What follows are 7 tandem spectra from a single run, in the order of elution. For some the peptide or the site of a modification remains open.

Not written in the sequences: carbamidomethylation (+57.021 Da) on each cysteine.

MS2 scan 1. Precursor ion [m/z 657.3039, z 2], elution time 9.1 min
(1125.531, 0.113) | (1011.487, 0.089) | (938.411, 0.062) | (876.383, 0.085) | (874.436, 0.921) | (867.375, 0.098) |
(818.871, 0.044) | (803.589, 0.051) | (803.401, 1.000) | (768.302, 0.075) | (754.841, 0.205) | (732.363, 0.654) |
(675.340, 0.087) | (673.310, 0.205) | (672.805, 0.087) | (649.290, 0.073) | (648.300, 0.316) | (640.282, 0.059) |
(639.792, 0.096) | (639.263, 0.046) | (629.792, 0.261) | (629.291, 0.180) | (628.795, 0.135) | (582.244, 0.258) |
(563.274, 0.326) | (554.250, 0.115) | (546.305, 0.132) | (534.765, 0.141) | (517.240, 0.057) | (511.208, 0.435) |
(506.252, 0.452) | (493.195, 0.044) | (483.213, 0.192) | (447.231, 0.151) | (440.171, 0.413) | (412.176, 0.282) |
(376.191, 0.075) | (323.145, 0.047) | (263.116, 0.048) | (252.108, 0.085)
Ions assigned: y3 (376.191) | y4 (447.231) | y5 (546.305) | y6 (675.340) | y7 (732.363) | y8 (803.401) | y9 (874.436) | y10 (1011.487) | y10^2+ (506.252) | y11^2+ (534.765) | y12 (1125.531) | y12^2+ (563.274) | y13^2+ (628.795) | b5 (440.171) | b6 (511.208) | b7 (582.244) | b8 (639.263) | b9 (768.302) | b10 (867.375) | b11 (938.411) | b6-H2O (493.195) | a5 (412.176) | a6 (483.213) | a7 (554.250) | precursor-H2O^2+ (648.300) | internal GGH (252.108) | internal GGHA (323.145) | y13^2+ isotope (629.291) | y13^2+ 2nd isotope (629.792)
Proposed sequence: GMGGHAAGEVASNR - high
PTMs: none
Precursor error: -0.7 ppm
Share of listed intensity explained: 88%

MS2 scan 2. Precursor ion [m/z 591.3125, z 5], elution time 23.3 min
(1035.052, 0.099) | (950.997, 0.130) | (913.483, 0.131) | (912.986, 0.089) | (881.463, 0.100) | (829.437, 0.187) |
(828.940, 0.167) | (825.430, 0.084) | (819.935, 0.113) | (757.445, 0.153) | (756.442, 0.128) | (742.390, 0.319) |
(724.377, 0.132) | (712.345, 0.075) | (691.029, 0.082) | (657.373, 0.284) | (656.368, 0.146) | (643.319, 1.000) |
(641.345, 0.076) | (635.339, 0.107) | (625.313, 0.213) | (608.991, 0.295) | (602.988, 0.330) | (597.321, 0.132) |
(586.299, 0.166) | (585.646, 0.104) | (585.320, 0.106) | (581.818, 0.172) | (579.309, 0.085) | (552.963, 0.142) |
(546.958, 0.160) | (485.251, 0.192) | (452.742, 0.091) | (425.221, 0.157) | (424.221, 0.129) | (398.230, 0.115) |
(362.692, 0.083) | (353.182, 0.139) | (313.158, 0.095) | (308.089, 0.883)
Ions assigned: y3 (485.251) | y4 (586.299) | y5 (643.319) | y6 (742.390) | y22^3+ (825.430) | y24^3+ (881.463) | b10^2+ (452.742) | y5-H2O (625.313) | y5-H2O^2+ (313.158) | y6-H2O (724.377) | y6-H2O^2+ (362.692)
Proposed sequence: AAPAPAAEKPVEKPGHQVTSPFVGTFYR - fairly high
PTMs: none
Precursor error: -1.1 ppm
Share of listed intensity explained: 33%

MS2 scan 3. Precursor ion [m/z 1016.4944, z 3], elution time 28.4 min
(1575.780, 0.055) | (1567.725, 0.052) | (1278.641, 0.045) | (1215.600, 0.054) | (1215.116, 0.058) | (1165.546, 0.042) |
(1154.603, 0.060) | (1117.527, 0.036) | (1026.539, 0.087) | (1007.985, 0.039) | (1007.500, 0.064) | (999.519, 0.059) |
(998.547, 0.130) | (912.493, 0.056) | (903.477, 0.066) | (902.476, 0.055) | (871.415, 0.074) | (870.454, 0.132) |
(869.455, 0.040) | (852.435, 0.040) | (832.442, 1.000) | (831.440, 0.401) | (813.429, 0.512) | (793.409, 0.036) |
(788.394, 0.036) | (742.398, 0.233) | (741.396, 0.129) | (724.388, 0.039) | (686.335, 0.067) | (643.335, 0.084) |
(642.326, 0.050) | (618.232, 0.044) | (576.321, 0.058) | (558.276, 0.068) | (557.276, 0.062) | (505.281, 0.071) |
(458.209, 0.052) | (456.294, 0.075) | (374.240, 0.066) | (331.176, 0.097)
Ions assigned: y4 (456.294) | y7 (813.429) | y8 (912.493) | y9 (1026.539) | y10 (1154.603) | y22^2+ (1215.116) | b5 (618.232) | b14 (1567.725) | b20^2+ (1117.527) | y14-H2O (1575.780) | y14-H2O^2+ (788.394)
Proposed sequence: AEWCAPGVKPEIDNPDLQNVPMEPALR picked at isotope +1 - fairly high
PTMs: only the fixed ones
Share of listed intensity explained: 24%

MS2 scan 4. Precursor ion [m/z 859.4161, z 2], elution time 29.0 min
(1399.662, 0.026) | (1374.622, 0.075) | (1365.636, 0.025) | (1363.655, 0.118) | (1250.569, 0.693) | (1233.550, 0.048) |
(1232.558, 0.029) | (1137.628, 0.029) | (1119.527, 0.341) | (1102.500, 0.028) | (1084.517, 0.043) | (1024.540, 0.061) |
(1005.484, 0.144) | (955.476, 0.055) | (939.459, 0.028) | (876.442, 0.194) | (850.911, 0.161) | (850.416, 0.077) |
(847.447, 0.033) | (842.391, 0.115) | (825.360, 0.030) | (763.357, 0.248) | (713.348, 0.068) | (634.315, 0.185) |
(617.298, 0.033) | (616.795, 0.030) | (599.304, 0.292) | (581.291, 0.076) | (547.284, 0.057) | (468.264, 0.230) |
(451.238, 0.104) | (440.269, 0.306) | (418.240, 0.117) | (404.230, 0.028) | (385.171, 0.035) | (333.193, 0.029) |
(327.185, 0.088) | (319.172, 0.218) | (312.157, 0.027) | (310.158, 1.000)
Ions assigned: y3 (319.172) | y4 (418.240) | y5 (547.284) | y6 (634.315) | y7 (763.357) | y8 (876.442) | y9 (1005.484) | y10 (1119.527) | y11 (1250.569) | y12 (1363.655) | b2 (468.264) | b3 (599.304) | b4 (713.348) | b5 (842.391) | b6 (955.476) | b7 (1084.517) | b10 (1399.662) | y10-NH3 (1102.500) | y11-H2O (1232.558) | y11-NH3 (1233.550) | b2-NH3 (451.238) | b3-H2O (581.291) | b5-NH3 (825.360) | a1 (327.185) | a2 (440.269) | precursor-H2O^2+ (850.416) | precursor-NH3^2+ (850.911)
Proposed sequence: K[+226.0776]LMNEIESEVSGR - fairly high
PTMs: biotinylation on K1
Precursor error: +0.1 ppm
Share of listed intensity explained: 74%

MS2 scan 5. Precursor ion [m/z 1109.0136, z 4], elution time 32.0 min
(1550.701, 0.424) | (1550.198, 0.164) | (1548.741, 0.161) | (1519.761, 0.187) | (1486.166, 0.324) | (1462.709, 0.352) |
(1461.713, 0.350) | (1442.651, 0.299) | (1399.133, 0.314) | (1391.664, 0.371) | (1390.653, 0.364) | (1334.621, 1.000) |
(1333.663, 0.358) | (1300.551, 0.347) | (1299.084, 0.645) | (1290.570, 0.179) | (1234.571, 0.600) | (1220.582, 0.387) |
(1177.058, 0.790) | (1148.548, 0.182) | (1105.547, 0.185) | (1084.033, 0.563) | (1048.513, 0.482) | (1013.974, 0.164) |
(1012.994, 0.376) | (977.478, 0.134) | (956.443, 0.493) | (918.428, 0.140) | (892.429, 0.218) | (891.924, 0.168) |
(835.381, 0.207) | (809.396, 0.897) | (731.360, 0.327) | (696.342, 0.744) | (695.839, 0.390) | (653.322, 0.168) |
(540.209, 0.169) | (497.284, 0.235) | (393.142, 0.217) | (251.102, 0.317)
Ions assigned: y5 (497.284) | y8 (918.428) | y12 (1391.664) | y12^2+ (696.342) | y14^2+ (835.381) | y15^2+ (891.924) | y16^2+ (956.443) | y17^2+ (1012.994) | y18^2+ (1048.513) | y19^2+ (1084.033) | y20^2+ (1148.548) | y21^2+ (1177.058) | y22^2+ (1234.571) | y23^2+ (1299.084) | y24^2+ (1334.621) | y25^2+ (1399.133) | y26^2+ (1442.651) | y27^2+ (1486.166) | y29^2+ (1550.198) | b3 (393.142) | b4 (540.209) | b6 (809.396) | b8 (977.478) | b9 (1105.547) | b10 (1220.582) | b11 (1333.663) | b12 (1390.653) | b12^2+ (695.839) | b13 (1461.713) | b13^2+ (731.360) | b14 (1548.741) | y23-NH3^2+ (1290.570) | a2 (251.102) | y15^2+ isotope (892.429) | b13 isotope (1462.709) | y29^2+ isotope (1550.701)
Proposed sequence: DYNFLRPAQDLGASSEAEDGEAALEIYDYPGRYEEPAPGR picked at isotope +1 - high
PTMs: none
Share of listed intensity explained: 94%

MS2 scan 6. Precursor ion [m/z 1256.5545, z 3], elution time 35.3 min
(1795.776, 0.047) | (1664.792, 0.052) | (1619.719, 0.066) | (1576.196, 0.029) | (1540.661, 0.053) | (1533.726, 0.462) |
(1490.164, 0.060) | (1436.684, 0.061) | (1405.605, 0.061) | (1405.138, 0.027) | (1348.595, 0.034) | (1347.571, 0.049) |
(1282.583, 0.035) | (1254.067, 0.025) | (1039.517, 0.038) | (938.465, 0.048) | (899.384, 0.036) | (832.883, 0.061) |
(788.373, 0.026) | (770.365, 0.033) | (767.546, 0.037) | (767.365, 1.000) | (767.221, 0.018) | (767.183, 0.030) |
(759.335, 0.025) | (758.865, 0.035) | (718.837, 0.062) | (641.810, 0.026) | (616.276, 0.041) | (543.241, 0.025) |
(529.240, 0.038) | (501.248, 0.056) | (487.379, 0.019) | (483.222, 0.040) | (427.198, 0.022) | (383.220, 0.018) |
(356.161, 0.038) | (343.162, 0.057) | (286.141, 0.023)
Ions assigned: y3 (383.220) | y4 (543.241) | y7 (770.365) | y9 (938.465) | y10 (1039.517) | y13 (1282.583) | y13^2+ (641.810) | y15 (1436.684) | y15^2+ (718.837) | y16 (1533.726) | y16^2+ (767.365) | y17 (1664.792) | y17^2+ (832.883) | y18 (1795.776) | y26^2+ (1347.571) | y29^2+ (1490.164) | y30^2+ (1540.661) | y31^2+ (1576.196) | y32^2+ (1619.719) | b3 (286.141) | b4 (343.162) | b5 (529.240) | b6 (616.276) | b8 (788.373) | y16-NH3^2+ (758.865) | a5 (501.248)
Proposed sequence: DVAGWSATGLDMGGYEDFVMMPPGGGETPAGGICHAR picked at isotope +1 - fairly high
PTMs: only the fixed ones
Share of listed intensity explained: 86%

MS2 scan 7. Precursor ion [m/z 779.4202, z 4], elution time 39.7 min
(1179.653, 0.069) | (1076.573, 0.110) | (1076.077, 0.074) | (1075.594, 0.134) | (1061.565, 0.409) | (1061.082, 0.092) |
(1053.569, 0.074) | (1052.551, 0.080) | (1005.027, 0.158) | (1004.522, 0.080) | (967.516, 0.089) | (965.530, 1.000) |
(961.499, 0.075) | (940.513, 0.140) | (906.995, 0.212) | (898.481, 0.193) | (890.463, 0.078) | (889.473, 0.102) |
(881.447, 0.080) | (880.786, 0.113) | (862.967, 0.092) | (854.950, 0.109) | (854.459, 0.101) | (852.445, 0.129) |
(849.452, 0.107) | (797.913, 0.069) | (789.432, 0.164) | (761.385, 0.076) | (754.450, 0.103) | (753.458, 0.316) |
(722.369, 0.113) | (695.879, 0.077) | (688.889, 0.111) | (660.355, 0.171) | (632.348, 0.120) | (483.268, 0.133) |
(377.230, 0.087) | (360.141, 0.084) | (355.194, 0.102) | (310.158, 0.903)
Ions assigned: y7 (753.458) | y7^2+ (377.230) | y9 (965.530) | y9^2+ (483.268) | y10^2+ (660.355) | y11^2+ (695.879) | y13^2+ (797.913) | b9 (849.452) | b13^2+ (632.348) | b14^2+ (688.889) | b17^2+ (789.432) | b18^2+ (862.967) | b19^2+ (898.481) | y3-H2O (355.194) | b18-NH3^2+ (854.459) | b19-H2O^2+ (889.473)
Proposed sequence: ATKPGGHISLIGMLSGGFAK[+226.0776]PDPALVEPK - low

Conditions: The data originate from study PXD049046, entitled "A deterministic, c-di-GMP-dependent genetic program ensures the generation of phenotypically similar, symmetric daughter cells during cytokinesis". The sample derives from Myxococcus xanthus. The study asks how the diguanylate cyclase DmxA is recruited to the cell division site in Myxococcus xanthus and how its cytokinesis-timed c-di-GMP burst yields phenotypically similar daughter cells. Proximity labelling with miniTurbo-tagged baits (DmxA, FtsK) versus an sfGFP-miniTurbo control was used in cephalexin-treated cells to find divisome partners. The sample: material: cells; treatment: biotin 100 µM and cephalexin 35 µg/ml; time: 4 h; medium: 1% CTT liquid medium; extract: streptavidin enrichment of biotinylated proteins, on-bead tryptic digest. The sample was digested using trypsin. Instrument used: Orbitrap Exploris 480. Fragmentation used: HCD.